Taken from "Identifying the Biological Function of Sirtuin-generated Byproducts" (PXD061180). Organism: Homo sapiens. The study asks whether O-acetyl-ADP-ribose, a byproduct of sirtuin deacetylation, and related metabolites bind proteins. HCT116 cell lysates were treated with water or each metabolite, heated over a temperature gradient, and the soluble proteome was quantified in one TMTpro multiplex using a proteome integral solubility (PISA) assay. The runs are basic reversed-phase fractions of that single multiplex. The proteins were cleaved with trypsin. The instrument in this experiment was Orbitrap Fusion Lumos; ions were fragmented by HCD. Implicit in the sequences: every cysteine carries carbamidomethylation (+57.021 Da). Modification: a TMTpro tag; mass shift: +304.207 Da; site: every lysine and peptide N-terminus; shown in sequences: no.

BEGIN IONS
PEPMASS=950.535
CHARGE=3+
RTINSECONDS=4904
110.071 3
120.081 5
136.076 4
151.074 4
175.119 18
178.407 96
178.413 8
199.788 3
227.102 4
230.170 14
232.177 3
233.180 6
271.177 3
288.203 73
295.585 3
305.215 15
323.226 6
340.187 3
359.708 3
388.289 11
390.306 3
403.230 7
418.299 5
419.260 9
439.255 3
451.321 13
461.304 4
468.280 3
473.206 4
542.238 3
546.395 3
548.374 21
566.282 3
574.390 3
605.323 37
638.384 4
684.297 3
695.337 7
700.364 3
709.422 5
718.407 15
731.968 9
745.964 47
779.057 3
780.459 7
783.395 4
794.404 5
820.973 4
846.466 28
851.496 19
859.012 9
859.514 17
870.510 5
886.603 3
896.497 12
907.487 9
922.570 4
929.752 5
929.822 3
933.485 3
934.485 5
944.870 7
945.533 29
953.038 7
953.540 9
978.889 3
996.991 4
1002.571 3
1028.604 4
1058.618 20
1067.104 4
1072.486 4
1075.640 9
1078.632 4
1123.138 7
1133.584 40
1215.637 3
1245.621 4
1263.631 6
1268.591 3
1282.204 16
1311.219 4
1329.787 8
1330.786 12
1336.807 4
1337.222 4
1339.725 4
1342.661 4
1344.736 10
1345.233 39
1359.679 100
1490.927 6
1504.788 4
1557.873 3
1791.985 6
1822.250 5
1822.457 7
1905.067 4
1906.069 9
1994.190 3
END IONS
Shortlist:
1. NADLQVLKPEPELVYEDLR: 0.99
PTMs: only the fixed ones
Monoisotopic mass: 2848.5832 Da
Share of listed intensity explained: 54%
Protein's organism: Homo sapiens
Observed mass: 2848.583 Da
Order not shown by the fragments: A2-D3, P9-E10, P11-E12, Y15-E16
Identified fragments: y1 = 175.119; y2 = 288.203; y3 = 403.230; y5 = 695.337; y6 = 794.404; y7 = 907.487; y9 = 1133.584; y11 = 1359.679; y12 = 1791.985; y12++ = 896.497; y13 = 1905.067; y13++ = 953.038; y14++ = 1002.571; y16++ = 1123.138; b1 = 419.260; b3 = 605.323; b4 = 718.407; b5 = 846.466; b6 = 945.533; b7 = 1058.618; b8 = 1490.927; b8++ = 745.964; b10++ = 859.012; b13++ = 1028.604; y2-NH3 = 271.177; y11-NH3 = 1342.661; internal PE = 227.102; internal PEL = 340.187; internal PELV = 439.255; internal LK = 546.395; internal PEPEL = 566.282; imm. Y = 136.076; whole tag = 305.215; b10++ isotope = 859.514; y13++ isotope = 953.540; y13 isotope = 1906.069